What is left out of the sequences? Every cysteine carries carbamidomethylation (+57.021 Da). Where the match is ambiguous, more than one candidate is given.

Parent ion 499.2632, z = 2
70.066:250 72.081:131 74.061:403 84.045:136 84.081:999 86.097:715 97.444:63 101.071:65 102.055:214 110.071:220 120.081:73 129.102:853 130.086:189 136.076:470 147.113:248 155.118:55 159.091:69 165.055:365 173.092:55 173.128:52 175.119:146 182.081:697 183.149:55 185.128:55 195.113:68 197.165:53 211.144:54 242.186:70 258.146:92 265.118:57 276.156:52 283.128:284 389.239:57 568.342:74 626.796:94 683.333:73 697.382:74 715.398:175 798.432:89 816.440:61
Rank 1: KLATATETY
Estimated confidence: moderate
Peak identities: 74.06 -> T immonium | 84.05 -> E-18 immonium | 84.08 -> K-17 immonium | 86.10 -> L/I immonium | 102.06 -> E immonium | 136.08 -> Y immonium | 182.08 -> y1 | 242.19 -> b2 | 265.12 -> y2-18 | 283.13 -> y2 | 568.34 -> b6-18 | 697.38 -> b7-18 | 715.40 -> b7 | 798.43 -> b8-18 | 816.44 -> b8

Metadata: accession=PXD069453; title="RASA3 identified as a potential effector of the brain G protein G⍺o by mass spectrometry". The sample material stems from Mus musculus. Recorded for this sample: material: whole brain lysate immunoprecipitate; treatment: anti-Gαo IP, GTPγS; dose: 100 µM nucleotide; extract: gel plug in-gel tryptic digest. The digesting enzyme was trypsin. The spectra come from Q Exactive Plus, and fragmentation was by HCD.